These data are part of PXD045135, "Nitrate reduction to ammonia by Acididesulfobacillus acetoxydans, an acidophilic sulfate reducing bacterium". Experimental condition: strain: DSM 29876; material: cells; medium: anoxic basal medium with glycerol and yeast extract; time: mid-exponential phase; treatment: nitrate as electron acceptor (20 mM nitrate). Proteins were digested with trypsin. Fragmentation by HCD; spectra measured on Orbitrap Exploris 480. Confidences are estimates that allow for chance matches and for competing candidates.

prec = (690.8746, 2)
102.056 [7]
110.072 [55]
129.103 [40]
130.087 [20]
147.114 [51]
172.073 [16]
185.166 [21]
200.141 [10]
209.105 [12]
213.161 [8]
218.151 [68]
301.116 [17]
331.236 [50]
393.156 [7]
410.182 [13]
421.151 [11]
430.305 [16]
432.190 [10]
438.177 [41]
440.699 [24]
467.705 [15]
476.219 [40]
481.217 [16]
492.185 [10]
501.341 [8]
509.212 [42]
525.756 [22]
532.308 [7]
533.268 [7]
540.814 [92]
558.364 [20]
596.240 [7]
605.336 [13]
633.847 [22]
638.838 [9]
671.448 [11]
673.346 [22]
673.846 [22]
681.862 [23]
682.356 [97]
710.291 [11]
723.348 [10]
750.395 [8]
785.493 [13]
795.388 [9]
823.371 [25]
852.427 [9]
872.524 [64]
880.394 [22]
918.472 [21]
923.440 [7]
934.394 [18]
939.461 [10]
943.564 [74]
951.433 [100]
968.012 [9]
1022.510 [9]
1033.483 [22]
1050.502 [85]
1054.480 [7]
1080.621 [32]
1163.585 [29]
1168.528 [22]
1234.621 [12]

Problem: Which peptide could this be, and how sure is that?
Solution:
- NGEHASNLGAVLAK 90%

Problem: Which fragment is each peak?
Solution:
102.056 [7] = imm(E)
110.072 [55] = imm(H)
129.103 [40] = y1-H2O
130.087 [20] = y1-NH3
147.114 [51] = y1
172.073 [16] = b2
185.166 [21] = internal VL-CO
200.141 [10] = y2-H2O
209.105 [12] = internal HA
213.161 [8] = internal VL
218.151 [68] = y2
301.116 [17] = b3
331.236 [50] = y3
393.156 [7] = ?
410.182 [13] = a4
421.151 [11] = b4-NH3
430.305 [16] = y4
432.190 [10] = b9-NH3 2+
438.177 [41] = b4
440.699 [24] = b9 2+
467.705 [15] = b10-NH3 2+
476.219 [40] = b10 2+
481.217 [16] = a5
492.185 [10] = b5-NH3
501.341 [8] = y5
509.212 [42] = b5
525.756 [22] = b11 2+
532.308 [7] = ?
533.268 [7] = ?
540.814 [92] = y11 2+
558.364 [20] = y6
596.240 [7] = b6
605.336 [13] = y12 2+
633.847 [22] = y13 2+
638.838 [9] = ?
671.448 [11] = y7
673.346 [22] = ?
673.846 [22] = ?
681.862 [23] = p-H2O 2+
682.356 [97] = p-NH3 2+
710.291 [11] = b7
723.348 [10] = ?
750.395 [8] = ?
785.493 [13] = y8
795.388 [9] = ?
823.371 [25] = b8
852.427 [9] = ?
872.524 [64] = y9
880.394 [22] = b9
918.472 [21] = ?
923.440 [7] = a10
934.394 [18] = ?
939.461 [10] = ?
943.564 [74] = y10
951.433 [100] = b10
968.012 [9] = ?
1022.510 [9] = a11
1033.483 [22] = b11-NH3
1050.502 [85] = b11
1054.480 [7] = ?
1080.621 [32] = y11
1163.585 [29] = b12
1168.528 [22] = ?
1234.621 [12] = b13

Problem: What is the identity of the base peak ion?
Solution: That's b10 at m/z 951.433, in other words the first 10 residues (NGEHASNLGA), charge 1+.

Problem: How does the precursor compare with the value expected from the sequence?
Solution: The error is +13.7 ppm relative to the theoretical m/z of 690.8651.

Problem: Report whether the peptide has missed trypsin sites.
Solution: No missed cleavages.